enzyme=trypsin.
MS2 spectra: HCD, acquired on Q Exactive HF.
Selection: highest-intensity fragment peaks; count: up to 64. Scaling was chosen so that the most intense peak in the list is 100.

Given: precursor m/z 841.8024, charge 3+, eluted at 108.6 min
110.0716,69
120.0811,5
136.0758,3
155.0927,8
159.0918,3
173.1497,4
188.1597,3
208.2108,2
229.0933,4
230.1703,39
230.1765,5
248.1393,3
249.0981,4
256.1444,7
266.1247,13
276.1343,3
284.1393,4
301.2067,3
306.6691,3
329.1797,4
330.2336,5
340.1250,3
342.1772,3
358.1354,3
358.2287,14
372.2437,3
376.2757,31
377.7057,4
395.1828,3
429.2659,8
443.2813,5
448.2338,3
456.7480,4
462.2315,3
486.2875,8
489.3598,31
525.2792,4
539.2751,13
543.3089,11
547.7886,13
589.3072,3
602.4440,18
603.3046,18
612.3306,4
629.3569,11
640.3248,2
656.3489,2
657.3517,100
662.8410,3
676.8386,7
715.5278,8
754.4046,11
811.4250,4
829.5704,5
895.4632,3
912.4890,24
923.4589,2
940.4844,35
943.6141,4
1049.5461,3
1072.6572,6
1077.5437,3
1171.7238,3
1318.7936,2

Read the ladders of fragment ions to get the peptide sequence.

With a charge of 3+, the precursor at m/z 841.8024 amounts to 2522.385 Da as a neutral molecule.

y ladder, starting at 19.018 for water plus a proton, read from the C-terminus:
y1 376.2757: +357.2579 = K(+229.16)
y2 489.3598: +113.0841 = L/I
y3 602.4440: +113.0842 = L/I
y4 715.5278: +113.0838 = L/I
y5 829.5704: +114.0426 = N
y6 943.6141: +114.0437 = N
y7 1072.6572: +129.0431 = E
y8 1171.7238: +99.0666 = V
y9 1318.7936: +147.0698 = F
The last y ion falls 1204.60 short of MH+, which corresponds to a stretch of undetermined residues

The b ions, taken from the N-terminus, build up from a proton (1.007):
b1 358.2287: +357.2214 = Q with the terminal +229.16
b2 429.2659: +71.0372 = A
b3 486.2875: +57.0216 = G
b4 543.3089: +57.0214 = G
b5 657.3517: +114.0428 = N
b6 754.4046: +97.0529 = P
b7 940.4844: +186.0798 = W
b8 1077.5437: +137.0593 = H

Given the precursor mass, the b ion at 1077.5437 and the y ion at 1318.7936 break bonds that are 128.06 apart: Q

Matched to (+229.16)-QAGGNPWHQFVENNLILK(+229.16), 2522.380 Da calc. The mass differences alone cannot distinguish L from I.

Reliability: 99%
Peak identities: 110.0716 -> imm. H, 120.0811 -> imm. F, 159.0918 -> imm. W, 229.0933 -> int(NN), 230.1703 -> cleaved tag, 248.1393 -> int(QF-CO), 256.1444 -> int(PW-CO), 266.1247 -> int(HQ), 276.1343 -> int(QF), 284.1393 -> int(PW), 330.2336 -> a1, 340.1250 -> int(ENN-H2O), 342.1772 -> int(NNL), 358.1354 -> int(ENN), 358.2287 -> b1, 376.2757 -> y1, 429.2659 -> b2, 486.2875 -> b3, 489.3598 -> y2, 539.2751 -> b8++, 543.3089 -> b4, 602.4440 -> y3, 603.3046 -> b9++, 629.3569 -> a5, 640.3248 -> b5-NH3, 657.3517 -> b5, 676.8386 -> b10++, 715.5278 -> y4, 754.4046 -> b6, 829.5704 -> y5, 912.4890 -> a7, 923.4589 -> b7-NH3, 940.4844 -> b7, 943.6141 -> y6, 1049.5461 -> a8, 1072.6572 -> y7, 1077.5437 -> b8, 1171.7238 -> y8, 1318.7936 -> y9